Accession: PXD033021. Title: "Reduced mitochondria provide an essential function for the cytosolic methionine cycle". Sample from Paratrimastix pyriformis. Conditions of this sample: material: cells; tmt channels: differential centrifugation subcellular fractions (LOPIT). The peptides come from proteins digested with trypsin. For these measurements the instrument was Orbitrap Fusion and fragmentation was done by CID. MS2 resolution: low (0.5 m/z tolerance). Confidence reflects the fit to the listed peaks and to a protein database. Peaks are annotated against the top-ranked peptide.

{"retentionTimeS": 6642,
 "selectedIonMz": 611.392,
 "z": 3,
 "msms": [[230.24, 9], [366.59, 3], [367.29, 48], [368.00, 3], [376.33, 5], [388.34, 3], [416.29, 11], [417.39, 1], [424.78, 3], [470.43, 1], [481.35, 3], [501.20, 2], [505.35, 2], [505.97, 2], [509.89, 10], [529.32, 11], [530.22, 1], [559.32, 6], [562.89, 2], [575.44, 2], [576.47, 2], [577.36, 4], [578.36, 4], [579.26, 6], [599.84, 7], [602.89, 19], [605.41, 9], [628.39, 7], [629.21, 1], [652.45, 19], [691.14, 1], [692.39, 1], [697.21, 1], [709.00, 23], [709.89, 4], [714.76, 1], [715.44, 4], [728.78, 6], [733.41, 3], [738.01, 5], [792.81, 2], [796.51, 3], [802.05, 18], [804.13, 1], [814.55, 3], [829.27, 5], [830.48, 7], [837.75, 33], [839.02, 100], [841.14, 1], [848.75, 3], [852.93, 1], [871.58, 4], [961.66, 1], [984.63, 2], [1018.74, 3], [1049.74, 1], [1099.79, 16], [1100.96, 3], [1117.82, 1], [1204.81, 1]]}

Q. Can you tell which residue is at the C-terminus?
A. Lysine [K].

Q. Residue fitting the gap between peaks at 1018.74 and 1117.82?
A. That is a gap of 99.08, so it matches valine (V) (residue mass 99.07).

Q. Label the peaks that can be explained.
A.
| m/z | ion |
|---|---|
| 376.33 | y1 |
| 367.29 | y2^2+ |
| 424.78 | y3^2+ |
| 481.35 | y4^2+ |
| 1018.74 | y5 |
| 509.89 | y5^2+ |
| 1117.82 | y6 |
| 559.32 | y6^2+ |
| 1204.81 | y7 |
| 602.89 | y7^2+ |
| 652.45 | y8^2+ |
| 709.00 | y9^2+ |
| 416.29 | b1 |
| 529.32 | b2 |
| 628.39 | b3 |
| 715.44 | b4 |
| 814.55 | b5 |
| 871.58 | b6 |
| 984.63 | b7 |
| 796.51 | b5-18 |
| 388.34 | a1 |
| 1099.79 | b8 or y6-18 |
| 605.41 | prec-18^3+ |
| 417.39 | b1 iso1 |
| 530.22 | b2 iso1 |
| 629.21 | b3 iso1 |

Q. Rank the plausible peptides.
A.
1. (+229.16)-WLVSVGIDK(+229.16)K(+229.16) [99%]

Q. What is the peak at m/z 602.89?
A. The m/z 602.89 peak is y7^2+, meaning the last 7 residues (SVGIDKK), charge 2+.

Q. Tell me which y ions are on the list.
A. y1, y2, y3, y4, y5, y6, y7, y8 and y9.

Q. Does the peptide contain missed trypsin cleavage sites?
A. No cut occurred after K9, so the count is 1.